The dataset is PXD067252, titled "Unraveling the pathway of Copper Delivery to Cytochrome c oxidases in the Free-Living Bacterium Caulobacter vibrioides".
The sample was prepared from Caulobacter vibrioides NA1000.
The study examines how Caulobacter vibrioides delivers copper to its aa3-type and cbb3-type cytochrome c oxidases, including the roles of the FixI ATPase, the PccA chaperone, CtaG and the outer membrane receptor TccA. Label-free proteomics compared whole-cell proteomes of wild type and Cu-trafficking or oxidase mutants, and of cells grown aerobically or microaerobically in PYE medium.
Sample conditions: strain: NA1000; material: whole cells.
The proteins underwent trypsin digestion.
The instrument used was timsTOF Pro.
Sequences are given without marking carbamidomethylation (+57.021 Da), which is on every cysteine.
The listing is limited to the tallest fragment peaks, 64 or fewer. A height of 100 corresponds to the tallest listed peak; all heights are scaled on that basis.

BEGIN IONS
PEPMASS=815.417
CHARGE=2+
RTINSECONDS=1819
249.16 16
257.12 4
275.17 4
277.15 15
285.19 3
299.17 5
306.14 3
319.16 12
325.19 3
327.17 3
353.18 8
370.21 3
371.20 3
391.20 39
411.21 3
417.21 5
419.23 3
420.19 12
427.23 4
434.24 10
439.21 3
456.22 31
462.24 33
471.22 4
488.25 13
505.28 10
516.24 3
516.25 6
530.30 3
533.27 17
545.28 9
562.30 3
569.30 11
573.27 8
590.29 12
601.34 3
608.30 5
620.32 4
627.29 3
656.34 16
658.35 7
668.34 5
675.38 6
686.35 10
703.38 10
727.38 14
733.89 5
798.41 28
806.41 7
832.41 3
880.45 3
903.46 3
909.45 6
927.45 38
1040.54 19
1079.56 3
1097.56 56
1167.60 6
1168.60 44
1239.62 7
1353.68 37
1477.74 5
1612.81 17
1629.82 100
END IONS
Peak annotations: 319.16 -> y3+; 456.22 -> y4+; 569.30 -> y5+; 656.34 -> y6+; 727.38 -> y7+; 798.41 -> y8+; 927.45 -> y9+; 1040.54 -> y10+; 1097.56 -> y11+; 1168.60 -> y12+; 1239.62 -> y13+; 620.32 -> y13++; 1353.68 -> y14+; 733.89 -> y15++; 277.15 -> b2+; 391.20 -> b3+; 462.24 -> b4+; 533.27 -> b5+; 590.29 -> b6+; 703.38 -> b7+; 832.41 -> b8+; 903.46 -> b9+; 909.45 -> y9-H2O+; 1079.56 -> y11-H2O+; 668.34 -> y14-H2O++; 516.24 -> b5-NH3+; 573.27 -> b6-NH3+; 686.35 -> b7-NH3+; 249.16 -> a2+; 434.24 -> a4+; 505.28 -> a5+; 675.38 -> a7+; 806.41 -> p-H2O++; 1629.82 -> p+; 257.12 -> NAA internal; 370.21 -> LNAA internal; 371.20 -> AGIE internal
Top candidate: YLNAAGIEAASIHGDK
Estimated confidence: firm
Modifications: none
Chemical formula: C71H112N20O24
Monoisotopic mass: 1628.8158 Da
Share of listed intensity explained: 81%
Bond coverage: 13 of 15
Protein match: DEAD-box ATP-dependent RNA helicase RhpA (CCNA_00878, A0A0H3C5T6)
Location: 264-279
Protein's organism: Caulobacter vibrioides